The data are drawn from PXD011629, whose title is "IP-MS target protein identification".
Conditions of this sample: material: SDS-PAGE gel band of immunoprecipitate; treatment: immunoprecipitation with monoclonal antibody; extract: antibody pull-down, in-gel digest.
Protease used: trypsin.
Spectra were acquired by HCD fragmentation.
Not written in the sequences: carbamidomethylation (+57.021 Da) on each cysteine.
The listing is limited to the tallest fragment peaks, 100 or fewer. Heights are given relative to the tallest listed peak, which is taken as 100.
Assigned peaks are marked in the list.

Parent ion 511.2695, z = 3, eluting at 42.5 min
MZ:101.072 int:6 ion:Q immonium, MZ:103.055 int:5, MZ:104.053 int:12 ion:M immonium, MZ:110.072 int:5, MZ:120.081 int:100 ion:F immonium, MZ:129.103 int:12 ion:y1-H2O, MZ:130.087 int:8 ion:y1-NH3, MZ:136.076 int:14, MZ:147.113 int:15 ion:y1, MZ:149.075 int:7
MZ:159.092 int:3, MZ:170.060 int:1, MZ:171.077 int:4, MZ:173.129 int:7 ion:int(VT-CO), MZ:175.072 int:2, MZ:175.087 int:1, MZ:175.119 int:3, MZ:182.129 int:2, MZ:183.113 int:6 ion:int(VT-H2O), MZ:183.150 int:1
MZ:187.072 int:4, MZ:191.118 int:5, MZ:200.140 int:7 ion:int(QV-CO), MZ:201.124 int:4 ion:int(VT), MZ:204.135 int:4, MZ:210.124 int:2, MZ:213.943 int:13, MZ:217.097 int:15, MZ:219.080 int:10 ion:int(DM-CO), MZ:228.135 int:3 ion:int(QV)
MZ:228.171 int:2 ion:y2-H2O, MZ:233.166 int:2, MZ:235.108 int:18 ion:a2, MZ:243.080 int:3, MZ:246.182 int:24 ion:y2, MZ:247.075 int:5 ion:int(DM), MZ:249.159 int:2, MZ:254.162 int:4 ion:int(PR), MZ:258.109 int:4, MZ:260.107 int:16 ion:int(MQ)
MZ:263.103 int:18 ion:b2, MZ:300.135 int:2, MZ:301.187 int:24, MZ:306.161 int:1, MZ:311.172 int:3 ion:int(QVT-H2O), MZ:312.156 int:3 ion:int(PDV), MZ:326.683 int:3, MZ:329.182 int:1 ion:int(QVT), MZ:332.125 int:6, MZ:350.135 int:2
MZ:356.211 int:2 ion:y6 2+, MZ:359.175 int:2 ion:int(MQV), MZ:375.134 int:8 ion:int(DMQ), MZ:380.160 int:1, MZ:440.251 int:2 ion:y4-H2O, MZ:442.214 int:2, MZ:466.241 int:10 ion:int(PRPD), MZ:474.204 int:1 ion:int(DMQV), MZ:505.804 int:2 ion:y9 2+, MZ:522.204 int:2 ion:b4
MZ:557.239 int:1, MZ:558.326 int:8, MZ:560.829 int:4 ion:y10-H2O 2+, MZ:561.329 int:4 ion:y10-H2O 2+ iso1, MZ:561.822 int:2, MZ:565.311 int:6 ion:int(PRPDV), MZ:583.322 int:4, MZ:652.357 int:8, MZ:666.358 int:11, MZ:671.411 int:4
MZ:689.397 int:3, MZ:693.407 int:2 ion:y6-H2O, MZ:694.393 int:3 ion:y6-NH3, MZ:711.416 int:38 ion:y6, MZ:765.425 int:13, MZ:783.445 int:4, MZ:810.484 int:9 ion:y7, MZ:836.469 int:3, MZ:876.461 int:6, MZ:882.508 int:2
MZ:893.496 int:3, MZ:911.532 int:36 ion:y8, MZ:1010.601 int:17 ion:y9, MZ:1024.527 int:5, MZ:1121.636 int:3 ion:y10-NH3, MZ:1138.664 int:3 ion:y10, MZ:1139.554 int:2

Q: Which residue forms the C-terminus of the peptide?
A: K = lysine.

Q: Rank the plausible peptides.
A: FDMQVTVPRPDVK
How sure: high, 99%

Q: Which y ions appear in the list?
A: y1, y2, y6, y7, y8, y9 and y10.

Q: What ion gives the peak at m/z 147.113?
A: The m/z 147.113 peak is y1, meaning the last residue (K), charge 1+.